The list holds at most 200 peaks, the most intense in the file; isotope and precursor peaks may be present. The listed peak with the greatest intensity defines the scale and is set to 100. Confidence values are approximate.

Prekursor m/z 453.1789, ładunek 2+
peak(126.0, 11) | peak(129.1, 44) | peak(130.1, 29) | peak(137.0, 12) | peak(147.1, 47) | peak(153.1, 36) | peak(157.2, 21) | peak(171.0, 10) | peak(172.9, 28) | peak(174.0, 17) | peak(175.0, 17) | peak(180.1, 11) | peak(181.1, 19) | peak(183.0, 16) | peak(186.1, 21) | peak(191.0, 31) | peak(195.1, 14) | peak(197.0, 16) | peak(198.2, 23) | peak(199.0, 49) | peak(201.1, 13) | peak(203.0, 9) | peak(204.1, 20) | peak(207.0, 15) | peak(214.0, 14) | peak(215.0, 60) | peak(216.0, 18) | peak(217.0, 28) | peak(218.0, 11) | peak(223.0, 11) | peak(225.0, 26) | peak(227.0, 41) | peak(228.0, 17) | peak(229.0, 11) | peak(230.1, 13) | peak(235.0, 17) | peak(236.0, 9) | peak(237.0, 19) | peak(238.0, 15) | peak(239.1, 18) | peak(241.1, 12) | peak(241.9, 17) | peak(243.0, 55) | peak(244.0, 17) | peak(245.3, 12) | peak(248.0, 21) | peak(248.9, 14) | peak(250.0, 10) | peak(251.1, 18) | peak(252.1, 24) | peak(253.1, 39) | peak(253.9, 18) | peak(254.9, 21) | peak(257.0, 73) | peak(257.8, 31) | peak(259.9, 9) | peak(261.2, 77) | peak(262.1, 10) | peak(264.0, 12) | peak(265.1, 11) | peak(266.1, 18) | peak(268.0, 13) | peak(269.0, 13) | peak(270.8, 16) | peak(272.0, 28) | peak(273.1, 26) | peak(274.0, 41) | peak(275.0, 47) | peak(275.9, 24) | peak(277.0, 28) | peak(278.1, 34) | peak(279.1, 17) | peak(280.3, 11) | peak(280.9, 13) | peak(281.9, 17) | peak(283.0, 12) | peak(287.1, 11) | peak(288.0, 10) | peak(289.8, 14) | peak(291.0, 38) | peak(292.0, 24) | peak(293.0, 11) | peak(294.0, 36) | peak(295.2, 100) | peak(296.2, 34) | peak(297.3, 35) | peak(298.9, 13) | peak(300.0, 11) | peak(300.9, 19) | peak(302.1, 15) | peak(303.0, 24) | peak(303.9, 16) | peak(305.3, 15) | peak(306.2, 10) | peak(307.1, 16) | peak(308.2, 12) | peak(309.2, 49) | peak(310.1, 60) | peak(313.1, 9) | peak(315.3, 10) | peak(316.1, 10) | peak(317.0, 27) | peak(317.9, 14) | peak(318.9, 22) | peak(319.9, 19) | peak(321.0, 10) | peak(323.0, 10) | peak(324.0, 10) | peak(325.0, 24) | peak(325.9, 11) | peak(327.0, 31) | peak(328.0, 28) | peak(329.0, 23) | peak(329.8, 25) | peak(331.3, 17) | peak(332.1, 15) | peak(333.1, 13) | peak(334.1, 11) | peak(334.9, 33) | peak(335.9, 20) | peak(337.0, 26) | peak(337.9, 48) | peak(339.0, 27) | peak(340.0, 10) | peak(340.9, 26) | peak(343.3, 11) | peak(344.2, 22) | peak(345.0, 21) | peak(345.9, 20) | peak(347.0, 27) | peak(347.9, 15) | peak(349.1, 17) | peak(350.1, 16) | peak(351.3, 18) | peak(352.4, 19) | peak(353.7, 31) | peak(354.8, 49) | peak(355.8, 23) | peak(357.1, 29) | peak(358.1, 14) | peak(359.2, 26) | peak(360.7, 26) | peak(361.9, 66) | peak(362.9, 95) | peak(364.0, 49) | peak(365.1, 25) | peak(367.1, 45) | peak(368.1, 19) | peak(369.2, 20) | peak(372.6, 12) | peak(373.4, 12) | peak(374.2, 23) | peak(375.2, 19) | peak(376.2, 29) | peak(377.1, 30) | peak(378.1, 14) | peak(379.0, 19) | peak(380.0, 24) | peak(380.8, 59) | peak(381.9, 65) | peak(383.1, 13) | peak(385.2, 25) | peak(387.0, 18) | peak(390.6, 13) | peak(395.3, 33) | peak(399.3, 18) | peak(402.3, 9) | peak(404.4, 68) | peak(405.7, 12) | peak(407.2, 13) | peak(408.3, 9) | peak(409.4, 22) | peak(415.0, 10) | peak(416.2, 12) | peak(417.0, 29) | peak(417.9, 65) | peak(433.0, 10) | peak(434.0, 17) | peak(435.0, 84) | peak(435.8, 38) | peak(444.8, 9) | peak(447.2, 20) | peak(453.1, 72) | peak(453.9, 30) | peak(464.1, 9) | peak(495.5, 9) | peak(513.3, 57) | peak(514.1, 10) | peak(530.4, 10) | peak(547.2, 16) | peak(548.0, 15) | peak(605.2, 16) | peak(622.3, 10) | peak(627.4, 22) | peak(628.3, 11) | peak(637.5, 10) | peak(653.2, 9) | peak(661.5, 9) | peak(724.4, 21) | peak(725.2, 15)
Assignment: T[+79.9663]PNHDGGK
Posterior probability: 99%
PTMs: phosphorylation on T1
Precursor mass error: -0.8 ppm
Taxon: Mus musculus
Residues whose order the peaks leave open: none
Fragment annotation: 129.1: y1-H2O; 147.1: y1; 181.1: b2-H3PO4; 204.1: y2; 251.1: a2; 261.2: y3; 295.2: b3-H3PO4; 362.9: y7^2; 376.2: y4; 404.4: p-H3PO4^2; 513.3: y5; 514.1: y5 13C; 627.4: y6; 628.3: y6 13C; 724.4: y7

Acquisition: Sample origin: Mus musculus. Acquired on Orbitrap Fusion Lumos. Fragment m/z values are accurate only to about 0.5.